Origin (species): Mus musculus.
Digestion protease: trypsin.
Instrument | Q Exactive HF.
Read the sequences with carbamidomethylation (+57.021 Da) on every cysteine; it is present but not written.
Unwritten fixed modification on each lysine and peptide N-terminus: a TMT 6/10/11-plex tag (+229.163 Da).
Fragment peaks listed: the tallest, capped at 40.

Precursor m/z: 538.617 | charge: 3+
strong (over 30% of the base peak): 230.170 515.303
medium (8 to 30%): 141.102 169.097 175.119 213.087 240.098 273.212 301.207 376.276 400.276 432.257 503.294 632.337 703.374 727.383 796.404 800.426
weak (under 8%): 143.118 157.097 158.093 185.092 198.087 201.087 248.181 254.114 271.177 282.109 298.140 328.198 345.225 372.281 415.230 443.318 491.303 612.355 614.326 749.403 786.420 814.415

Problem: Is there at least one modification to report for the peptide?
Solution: No modification to report.

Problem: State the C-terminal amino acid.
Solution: R, arginine.

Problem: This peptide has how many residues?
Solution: 14 residues.

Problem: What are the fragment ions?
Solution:
y1: 175.12
y3: 345.23
y4: 432.26
y5: 503.29
y6: 632.34
y7: 703.37
y8: 800.43
b1: 301.21
b2: 400.28
b3: 515.30
b4: 612.36
b5: 727.38
b6: 814.42
y1-NH3: 158.09
y2-NH3: 271.18
y3-NH3: 328.20
y4-NH3: 415.23
y6-H2O: 614.33
b6-H2O: 796.40
a1: 273.21
a2: 372.28
a6: 786.42
PA-CO internal: 141.10
SP-CO internal: 157.10
PA internal: 169.10
SP internal: 185.09
AE internal: 201.09
DP internal: 213.09
PAE internal: 298.14
whole tag: 230.17

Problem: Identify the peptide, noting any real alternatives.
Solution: AVDPDSPAEASGLR (secure, 99%)

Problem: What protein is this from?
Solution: Na(+)/H(+) exchange regulatory cofactor NHE-RF1 (Nherf1, P70441), residues 176 to 189.

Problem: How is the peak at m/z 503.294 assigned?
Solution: m/z: 503.294 | Ion: y5 | Description: the last 5 residues (ASGLR), charge 1+

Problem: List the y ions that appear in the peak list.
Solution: y1, y3, y4, y5, y6, y7 and y8.